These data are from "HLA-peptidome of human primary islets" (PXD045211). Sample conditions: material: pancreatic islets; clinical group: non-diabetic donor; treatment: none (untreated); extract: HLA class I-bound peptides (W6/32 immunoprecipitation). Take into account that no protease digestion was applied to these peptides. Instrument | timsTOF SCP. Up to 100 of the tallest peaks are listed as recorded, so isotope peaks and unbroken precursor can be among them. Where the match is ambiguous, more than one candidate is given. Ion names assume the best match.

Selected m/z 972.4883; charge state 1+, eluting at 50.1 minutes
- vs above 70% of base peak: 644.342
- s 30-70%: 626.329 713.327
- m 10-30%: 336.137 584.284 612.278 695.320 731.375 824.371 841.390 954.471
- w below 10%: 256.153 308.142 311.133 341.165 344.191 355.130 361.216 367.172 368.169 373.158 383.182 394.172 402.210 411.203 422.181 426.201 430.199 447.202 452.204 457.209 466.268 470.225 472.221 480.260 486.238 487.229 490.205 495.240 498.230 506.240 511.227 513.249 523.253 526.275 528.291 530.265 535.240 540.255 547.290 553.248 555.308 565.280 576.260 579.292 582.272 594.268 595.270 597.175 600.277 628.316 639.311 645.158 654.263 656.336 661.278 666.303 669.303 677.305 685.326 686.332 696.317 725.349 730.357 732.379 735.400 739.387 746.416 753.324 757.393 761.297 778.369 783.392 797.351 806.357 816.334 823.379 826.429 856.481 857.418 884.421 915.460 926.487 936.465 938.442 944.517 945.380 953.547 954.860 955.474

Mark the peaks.
ion	m/z
b4-H2O	311.133
b5	426.201
int SPWT	472.221
int PWTQ	513.249
y4-NH3	530.265
y4	547.290
a6	584.284
b6-H2O	594.268
b6-H2O isotope	595.270
b6	612.278
y5-H2O	626.329
y5	644.342
a7	685.326
b7-H2O	695.320
b7-H2O isotope	696.317
b7	713.327
y6	731.375
y6 isotope	732.379
b8-H2O	823.379
b8	841.390
y8	915.460
prec-H2O	954.471
prec-H2O isotope	955.474

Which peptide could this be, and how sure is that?
1) GPSSPWTQL | 99%

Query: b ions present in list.
b5, b6, b7 and b8.

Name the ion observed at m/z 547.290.
m/z 547.290 is identified as y4, representing the last 4 residues (WTQL), charge 1+.